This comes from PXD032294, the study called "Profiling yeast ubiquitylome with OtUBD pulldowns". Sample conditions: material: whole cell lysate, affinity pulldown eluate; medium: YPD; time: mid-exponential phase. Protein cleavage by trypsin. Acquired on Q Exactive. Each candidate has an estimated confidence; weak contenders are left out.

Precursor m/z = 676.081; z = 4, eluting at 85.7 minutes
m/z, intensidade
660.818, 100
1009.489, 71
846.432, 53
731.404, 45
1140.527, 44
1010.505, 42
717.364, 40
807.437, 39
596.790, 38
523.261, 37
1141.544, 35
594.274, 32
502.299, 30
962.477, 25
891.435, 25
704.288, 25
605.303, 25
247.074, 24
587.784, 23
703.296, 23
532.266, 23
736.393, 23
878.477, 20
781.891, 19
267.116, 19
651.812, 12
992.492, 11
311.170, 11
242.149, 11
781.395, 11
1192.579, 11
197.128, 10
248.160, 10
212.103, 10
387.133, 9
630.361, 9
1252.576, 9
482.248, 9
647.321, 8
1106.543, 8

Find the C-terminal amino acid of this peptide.
Lysine (K).

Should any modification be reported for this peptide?
No, there is none to report.

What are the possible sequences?
GQDRHPTVATEQLQMYDTQGNLAK - near certain

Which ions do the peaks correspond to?
int(QL) 242.149 | y5 502.299 | b10-18^2+ 523.261 | b10^2+ 532.266 | b11-18^2+ 587.784 | b5 594.274 | b11^2+ 596.790 | y6 630.361 | b12-18^2+ 651.812 | b12^2+ 660.818 | b13^2+ 717.364 | y7 731.404 | b14^2+ 781.395 | b14^2+ isotope 781.891 | y8 846.432 | b8 891.435 | b9 962.477 | y9 1009.489 | y10 1140.527 | b11 1192.579

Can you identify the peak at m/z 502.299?
The identity of the m/z 502.299 peak is y5: the last 5 residues (GNLAK), charge 1+.

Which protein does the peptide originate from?
5'-3' exoribonuclease 2 (RAT1, Q02792), residues 418 to 441.